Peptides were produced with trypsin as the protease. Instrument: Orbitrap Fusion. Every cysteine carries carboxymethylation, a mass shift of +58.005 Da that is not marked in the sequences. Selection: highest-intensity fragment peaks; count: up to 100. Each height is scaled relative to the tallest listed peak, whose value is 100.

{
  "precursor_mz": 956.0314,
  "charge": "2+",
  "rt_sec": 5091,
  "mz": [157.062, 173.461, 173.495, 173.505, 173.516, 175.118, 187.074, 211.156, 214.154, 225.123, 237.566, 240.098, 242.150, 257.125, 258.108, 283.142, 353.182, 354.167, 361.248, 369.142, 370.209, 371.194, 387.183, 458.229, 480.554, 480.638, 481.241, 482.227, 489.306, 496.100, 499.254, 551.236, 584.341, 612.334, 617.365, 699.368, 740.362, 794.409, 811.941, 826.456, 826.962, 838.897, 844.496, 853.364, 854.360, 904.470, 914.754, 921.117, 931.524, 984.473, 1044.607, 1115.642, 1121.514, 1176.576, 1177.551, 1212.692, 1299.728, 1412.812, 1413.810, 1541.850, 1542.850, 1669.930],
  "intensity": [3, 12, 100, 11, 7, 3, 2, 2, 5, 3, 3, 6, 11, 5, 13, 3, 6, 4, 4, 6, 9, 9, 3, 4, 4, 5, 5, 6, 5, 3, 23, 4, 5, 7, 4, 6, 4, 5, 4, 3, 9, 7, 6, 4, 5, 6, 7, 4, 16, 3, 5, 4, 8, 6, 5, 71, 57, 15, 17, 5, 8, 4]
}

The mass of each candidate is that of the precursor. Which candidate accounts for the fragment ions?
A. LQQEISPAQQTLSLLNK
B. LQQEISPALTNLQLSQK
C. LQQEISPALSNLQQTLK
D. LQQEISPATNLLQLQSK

Choice C (LQQEISPALSNLQQTLK).

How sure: 0.99
Annotation: a2 = 214.15; b2-NH3 = 225.12; internal QE-H2O = 240.10; b2 = 242.15; internal QQ = 257.13; internal QE = 258.11; b3-NH3 = 353.18; y3 = 361.25; b3 = 370.21; internal QEI = 371.19; b4-H2O = 481.24; b4-NH3 = 482.23; y4 = 489.31; b4 = 499.25; a5 = 584.34; b5 = 612.33; y5 = 617.37; b6 = 699.37; y15-H2O^2 = 826.46; y15-NH3^2 = 826.96; y7 = 844.50; y8 = 931.52; y9 = 1044.61; y10 = 1115.64; y11 = 1212.69; y12 = 1299.73; y13 = 1412.81; y13 iso1 = 1413.81; y14 = 1541.85; y14 iso1 = 1542.85; y15 = 1669.93